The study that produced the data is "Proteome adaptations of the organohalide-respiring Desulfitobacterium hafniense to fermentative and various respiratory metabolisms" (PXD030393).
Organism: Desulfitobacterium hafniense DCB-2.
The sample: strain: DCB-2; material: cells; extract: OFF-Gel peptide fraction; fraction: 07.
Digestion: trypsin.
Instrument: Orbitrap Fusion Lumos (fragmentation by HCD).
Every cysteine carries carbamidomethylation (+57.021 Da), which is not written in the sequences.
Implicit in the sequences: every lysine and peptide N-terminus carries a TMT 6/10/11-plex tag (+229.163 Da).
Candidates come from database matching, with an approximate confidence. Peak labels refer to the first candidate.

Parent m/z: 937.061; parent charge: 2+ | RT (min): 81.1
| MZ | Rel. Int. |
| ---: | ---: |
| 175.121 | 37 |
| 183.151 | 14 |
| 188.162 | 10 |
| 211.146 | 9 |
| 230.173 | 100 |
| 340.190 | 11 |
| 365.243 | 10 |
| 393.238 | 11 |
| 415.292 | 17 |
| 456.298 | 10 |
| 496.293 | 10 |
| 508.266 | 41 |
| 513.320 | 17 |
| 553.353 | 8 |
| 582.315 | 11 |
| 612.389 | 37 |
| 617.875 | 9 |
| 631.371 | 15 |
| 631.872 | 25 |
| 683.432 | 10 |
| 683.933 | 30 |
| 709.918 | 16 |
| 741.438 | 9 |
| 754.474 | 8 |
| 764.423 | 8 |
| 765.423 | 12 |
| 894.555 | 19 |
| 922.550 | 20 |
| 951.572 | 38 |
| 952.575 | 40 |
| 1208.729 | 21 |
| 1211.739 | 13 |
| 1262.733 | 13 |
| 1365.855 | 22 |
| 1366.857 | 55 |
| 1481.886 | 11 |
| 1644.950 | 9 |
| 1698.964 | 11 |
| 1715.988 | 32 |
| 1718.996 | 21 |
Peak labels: y1 +R 175.121; y4 +PLA 456.298; y5 +G 513.320; y6 +V 612.389; y7 +E 741.438; y9 +PI 951.572; y11 +GK 1365.855; y11^2 683.432; b1 +Y 393.238; b2 +D 508.266; b4 +GK 922.550; b7^2 +PIE 631.371; y5-NH3 496.293; a1 365.243; a4 894.555; PIE internal 340.190; whole tag 230.173; y9 isotope 952.575
Candidates:
1. YDGKPIEVGPLAR (confident)
PTMs: only the fixed ones | Chemical formula: C80[13C]8H143N19[15N]2O23 | Theoretical neutral mass: 1872.0875 Da | Intensity explained: 56% | Backbone bonds with an ion: 8 of 12 | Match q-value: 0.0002 | Species: Desulfitobacterium hafniense | Measured neutral mass: 1872.107 Da | Order not fixed by the main ion series: G3-K4, P5-I6, P10-A12